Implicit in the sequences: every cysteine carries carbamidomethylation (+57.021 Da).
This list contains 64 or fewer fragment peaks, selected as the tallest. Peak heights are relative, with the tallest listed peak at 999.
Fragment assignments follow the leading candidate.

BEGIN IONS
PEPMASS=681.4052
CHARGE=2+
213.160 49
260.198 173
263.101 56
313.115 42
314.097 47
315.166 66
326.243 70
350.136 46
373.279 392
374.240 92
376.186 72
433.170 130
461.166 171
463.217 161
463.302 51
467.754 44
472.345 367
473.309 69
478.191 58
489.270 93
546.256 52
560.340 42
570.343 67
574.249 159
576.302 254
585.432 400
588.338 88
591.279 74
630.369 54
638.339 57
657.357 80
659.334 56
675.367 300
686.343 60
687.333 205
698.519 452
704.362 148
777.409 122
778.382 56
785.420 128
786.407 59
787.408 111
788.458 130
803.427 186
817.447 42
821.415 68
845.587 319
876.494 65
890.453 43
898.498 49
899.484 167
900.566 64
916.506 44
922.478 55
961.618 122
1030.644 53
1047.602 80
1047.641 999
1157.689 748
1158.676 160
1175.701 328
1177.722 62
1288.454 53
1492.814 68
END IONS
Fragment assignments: 260.198 -> y2; 373.279 -> y3; 472.345 -> y4; 585.432 -> y5; 698.519 -> y6; 845.587 -> y7; 1047.641 -> y9; 1175.701 -> y10; 315.166 -> b3; 890.453 -> b8; 1157.689 -> y10-H2O; 1158.676 -> y10-NH3; 213.160 -> LV internal; 263.101 -> DF internal; 326.243 -> LLV internal; 350.136 -> SDF internal; 374.240 -> FLL internal; 376.186 -> DFL internal; 463.217 -> SDFL internal; 473.309 -> FLLV internal; 478.191 -> QSDF internal; 489.270 -> DFLL internal
Peptide matches:
1. SVQSDFLLVILK: 0.99
PTMs: none | Calculated mass: 1360.7966 Da | Error: -0.6 ppm | Explained intensity: 57% | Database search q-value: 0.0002 | From protein: ATP-dependent RNA helicase DHX29 (Dhx29, Q6PGC1) | Location: 707-718 | Organism: Mus musculus | Residues the ladder does not order: S1-V2, S4-D5, L11-K12

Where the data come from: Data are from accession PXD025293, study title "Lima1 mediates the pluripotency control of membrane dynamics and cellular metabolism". The origin of the sample is Mus musculus. Experimental condition: treatment: proximity-dependent biotinylation of Lima1 interactors; extract: anti-biotin antibody enrichment of biotinylated peptides. Proteins were digested with trypsin. The spectra were recorded on timsTOF Pro. Multiply charged fragments may be listed at their singly charged m/z, since the data were charge-deconvoluted.